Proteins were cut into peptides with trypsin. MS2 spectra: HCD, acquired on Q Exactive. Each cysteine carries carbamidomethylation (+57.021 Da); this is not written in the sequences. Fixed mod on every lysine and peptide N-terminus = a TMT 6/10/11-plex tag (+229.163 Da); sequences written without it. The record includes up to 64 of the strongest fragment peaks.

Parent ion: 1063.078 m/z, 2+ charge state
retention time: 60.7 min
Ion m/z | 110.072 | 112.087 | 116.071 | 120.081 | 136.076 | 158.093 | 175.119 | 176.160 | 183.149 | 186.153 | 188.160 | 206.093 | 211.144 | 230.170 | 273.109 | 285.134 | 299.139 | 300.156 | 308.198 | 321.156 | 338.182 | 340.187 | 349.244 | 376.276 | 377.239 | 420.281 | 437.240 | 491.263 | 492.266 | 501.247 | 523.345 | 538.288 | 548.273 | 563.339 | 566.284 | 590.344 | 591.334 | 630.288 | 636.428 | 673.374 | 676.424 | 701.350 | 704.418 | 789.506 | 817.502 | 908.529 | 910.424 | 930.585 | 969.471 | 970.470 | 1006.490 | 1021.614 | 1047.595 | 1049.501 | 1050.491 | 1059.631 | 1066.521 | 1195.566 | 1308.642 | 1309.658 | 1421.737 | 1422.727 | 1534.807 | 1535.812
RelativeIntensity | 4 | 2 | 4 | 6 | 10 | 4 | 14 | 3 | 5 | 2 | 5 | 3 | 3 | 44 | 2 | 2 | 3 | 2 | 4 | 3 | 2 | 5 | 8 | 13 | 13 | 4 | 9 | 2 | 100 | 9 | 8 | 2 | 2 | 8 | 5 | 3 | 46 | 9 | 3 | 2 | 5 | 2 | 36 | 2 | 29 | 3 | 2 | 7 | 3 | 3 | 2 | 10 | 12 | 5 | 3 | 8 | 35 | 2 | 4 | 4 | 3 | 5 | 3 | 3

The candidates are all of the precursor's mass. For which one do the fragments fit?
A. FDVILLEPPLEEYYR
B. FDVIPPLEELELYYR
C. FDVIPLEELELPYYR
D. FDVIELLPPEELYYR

A, sequence FDVILLEPPLEEYYR. b and y ions matched to peaks: 17 for A, 9 for B, 9 for C and 12 for D.

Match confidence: 0.99
Fragment ions: 112.087 (imm. R-NH3); 120.081 (imm. F); 136.076 (imm. Y); 158.093 (y1-NH3); 175.119 (y1); 183.149 (internal PL-CO); 211.144 (internal PL); 230.170 (tag ion); 308.198 (internal PPL); 321.156 (y2-NH3); 338.182 (y2); 340.187 (internal LEP); 349.244 (a1); 377.239 (b1); 437.240 (internal LEPP); 492.266 (b2); 501.247 (y3); 563.339 (a3); 566.284 (internal PPLEE); 591.334 (b3); 630.288 (y4); 676.424 (a4); 704.418 (b4); 789.506 (a5); 817.502 (b5); 930.585 (b6); 969.471 (y7); 970.470 (y7+i); 1049.501 (y8-NH3); 1059.631 (b7); 1066.521 (y8); 1195.566 (y9); 1308.642 (y10); 1421.737 (y11); 1534.807 (y12); 1535.812 (y12+i)